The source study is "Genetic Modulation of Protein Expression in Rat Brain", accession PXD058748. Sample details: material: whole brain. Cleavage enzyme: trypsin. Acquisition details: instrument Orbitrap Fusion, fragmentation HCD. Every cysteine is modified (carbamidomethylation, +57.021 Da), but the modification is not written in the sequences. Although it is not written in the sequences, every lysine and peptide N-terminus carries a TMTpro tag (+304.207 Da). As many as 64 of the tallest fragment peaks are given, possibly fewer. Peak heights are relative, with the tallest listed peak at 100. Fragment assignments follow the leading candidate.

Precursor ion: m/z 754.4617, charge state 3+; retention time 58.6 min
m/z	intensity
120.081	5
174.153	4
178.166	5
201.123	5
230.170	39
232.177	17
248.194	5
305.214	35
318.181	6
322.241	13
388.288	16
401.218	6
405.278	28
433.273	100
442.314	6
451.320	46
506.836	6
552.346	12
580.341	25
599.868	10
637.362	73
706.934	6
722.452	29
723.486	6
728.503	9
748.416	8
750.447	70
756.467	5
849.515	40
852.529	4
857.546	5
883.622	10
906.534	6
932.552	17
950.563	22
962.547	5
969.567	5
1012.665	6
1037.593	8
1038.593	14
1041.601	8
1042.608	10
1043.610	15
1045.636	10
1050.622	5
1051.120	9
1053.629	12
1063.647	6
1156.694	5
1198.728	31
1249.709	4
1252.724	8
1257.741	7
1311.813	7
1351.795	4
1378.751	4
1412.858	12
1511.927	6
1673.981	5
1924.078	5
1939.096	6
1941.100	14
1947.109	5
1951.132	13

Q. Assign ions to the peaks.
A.
451.320	y1 +K
883.622	y2 +K
442.314	y2 2+
1012.665	y3 +E
506.836	y3 2+
1198.728	y5 +GE
599.868	y5 2+
1311.813	y6 +I
1412.858	y7 +T
706.934	y7 2+
1511.927	y8 +V
756.467	y8 2+
433.273	b1 +Q
580.341	b2 +F
637.362	b3 +G
750.447	b4 +I
849.515	b5 +V
950.563	b6 +T
1063.647	b7 +I
1249.709	b9 +GE
1378.751	b10 +E
906.534	y11-NH3 2+
932.552	b6-H2O
1045.636	b7-H2O
405.278	a1
552.346	a2
722.452	a4
201.123	internal VT
318.181	internal FGI
748.416	internal GEEK
120.081	imm(F)
305.214	whole tag

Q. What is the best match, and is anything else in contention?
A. QFGIVTIGEEKK [99%]

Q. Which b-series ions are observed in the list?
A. b1, b2, b3, b4, b5, b6, b7, b9 and b10.

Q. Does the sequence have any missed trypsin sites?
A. Yes; the enzyme missed 1, after K11.

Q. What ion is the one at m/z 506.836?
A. At m/z 506.836: y3 2+, corresponding to the last 3 residues (EKK), charge 2+.